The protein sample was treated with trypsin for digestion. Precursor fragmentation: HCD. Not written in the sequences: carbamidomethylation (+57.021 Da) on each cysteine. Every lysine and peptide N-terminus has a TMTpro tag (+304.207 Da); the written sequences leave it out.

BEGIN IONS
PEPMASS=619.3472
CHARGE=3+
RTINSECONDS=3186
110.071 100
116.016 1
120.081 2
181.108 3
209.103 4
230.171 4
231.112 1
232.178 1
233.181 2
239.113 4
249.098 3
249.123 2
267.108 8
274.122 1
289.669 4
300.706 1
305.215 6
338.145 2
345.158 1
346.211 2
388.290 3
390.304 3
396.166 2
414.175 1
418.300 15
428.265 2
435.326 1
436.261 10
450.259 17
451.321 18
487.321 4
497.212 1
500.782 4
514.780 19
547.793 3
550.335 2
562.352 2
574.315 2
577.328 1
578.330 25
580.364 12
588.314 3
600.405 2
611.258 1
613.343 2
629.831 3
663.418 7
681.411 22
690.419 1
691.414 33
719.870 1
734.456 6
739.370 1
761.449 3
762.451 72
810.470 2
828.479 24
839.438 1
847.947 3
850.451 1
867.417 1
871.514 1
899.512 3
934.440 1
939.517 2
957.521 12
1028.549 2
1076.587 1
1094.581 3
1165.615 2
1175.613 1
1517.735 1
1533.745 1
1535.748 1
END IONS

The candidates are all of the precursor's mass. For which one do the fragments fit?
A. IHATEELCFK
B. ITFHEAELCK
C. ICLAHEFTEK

Answer: C

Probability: 99%
What each peak is: 451.321 -> y1 | 580.364 -> y2 | 681.411 -> y3 | 828.479 -> y4 | 957.521 -> y5 | 1094.581 -> y6 | 547.793 -> y6^2+ | 1165.615 -> y7 | 719.870 -> y9^2+ | 418.300 -> b1 | 578.330 -> b2 | 691.414 -> b3 | 762.451 -> b4 | 899.512 -> b5 | 450.259 -> b5^2+ | 1028.549 -> b6 | 514.780 -> b6^2+ | 1175.613 -> b7 | 588.314 -> b7^2+ | 562.352 -> y2-H2O | 810.470 -> y4-H2O | 939.517 -> y5-H2O | 629.831 -> b8-H2O^2+ | 390.304 -> a1 | 550.335 -> a2 | 663.418 -> a3 | 734.456 -> a4 | 871.514 -> a5 | 613.343 -> prec-H2O^3+ | 181.108 -> internal-AH-CO | 209.103 -> internal-AH | 231.112 -> internal-FT-H2O | 239.113 -> internal-HE-CO | 249.098 -> internal-HE-H2O | 249.123 -> internal-FT | 267.108 -> internal-HE | 274.122 -> internal-CL | 338.145 -> internal-AHE | 345.158 -> internal-CLA | 396.166 -> internal-HEF-H2O | 414.175 -> internal-HEF | 110.071 -> H immonium | 120.081 -> F immonium | 305.215 -> intact tag